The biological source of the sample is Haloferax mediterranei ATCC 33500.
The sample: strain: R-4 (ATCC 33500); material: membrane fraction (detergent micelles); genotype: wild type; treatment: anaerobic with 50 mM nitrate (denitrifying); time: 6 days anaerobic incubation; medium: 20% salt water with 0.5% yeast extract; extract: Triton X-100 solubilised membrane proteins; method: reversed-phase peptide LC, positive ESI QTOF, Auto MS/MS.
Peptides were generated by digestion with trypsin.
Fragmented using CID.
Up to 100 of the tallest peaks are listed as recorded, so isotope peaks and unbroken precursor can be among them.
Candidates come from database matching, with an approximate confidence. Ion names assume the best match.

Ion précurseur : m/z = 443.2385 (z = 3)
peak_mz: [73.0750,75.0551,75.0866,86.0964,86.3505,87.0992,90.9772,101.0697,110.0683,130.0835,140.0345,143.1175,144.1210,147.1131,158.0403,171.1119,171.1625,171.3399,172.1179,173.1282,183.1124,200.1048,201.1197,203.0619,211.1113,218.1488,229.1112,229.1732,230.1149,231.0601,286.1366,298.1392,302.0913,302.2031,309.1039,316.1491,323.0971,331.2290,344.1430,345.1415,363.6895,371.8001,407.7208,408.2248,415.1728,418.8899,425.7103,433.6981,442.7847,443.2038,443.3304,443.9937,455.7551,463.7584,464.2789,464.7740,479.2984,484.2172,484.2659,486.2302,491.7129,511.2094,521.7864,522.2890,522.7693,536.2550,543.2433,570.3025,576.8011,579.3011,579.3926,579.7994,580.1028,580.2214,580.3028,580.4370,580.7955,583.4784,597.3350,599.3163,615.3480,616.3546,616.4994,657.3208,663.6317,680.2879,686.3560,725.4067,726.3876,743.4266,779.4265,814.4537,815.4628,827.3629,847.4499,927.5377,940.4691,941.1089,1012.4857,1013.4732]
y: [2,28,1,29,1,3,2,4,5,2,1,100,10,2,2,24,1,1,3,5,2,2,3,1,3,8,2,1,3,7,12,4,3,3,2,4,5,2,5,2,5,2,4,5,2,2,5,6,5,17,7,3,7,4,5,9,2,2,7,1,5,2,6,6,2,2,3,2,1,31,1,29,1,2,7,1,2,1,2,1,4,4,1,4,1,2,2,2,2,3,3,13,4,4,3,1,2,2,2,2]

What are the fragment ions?
m/z 147.11: y1 +K
m/z 218.15: y2 +A
m/z 331.23: y3 +L
m/z 615.35: y5 +HF
m/z 743.43: y6 +Q
m/z 814.45: y7 +A
m/z 927.54: y8 +L
m/z 464.28: y8++
m/z 521.79: y9++ +D
m/z 579.30: y10++ +D
m/z 171.11: b2 +GI
m/z 286.14: b3 +D
m/z 425.71: b8++
m/z 130.08: y1-NH3
m/z 201.12: y2-NH3
m/z 726.39: y6-NH3
m/z 455.76: y8-NH3++
m/z 570.30: y10-H2O++
m/z 143.12: a2
m/z 231.06: int. DD
m/z 344.14: int. IDD
m/z 86.10: immonium L/I
m/z 101.07: immonium Q
m/z 110.07: immonium H
m/z 87.10: immonium L/I isotope
m/z 144.12: a2 isotope
m/z 522.29: y9++ isotope
m/z 579.80: y10++ isotope
m/z 580.30: y10++ 2nd isotope
m/z 815.46: y7 isotope

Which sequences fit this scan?
- GIDDLAQHFLAK, 0.99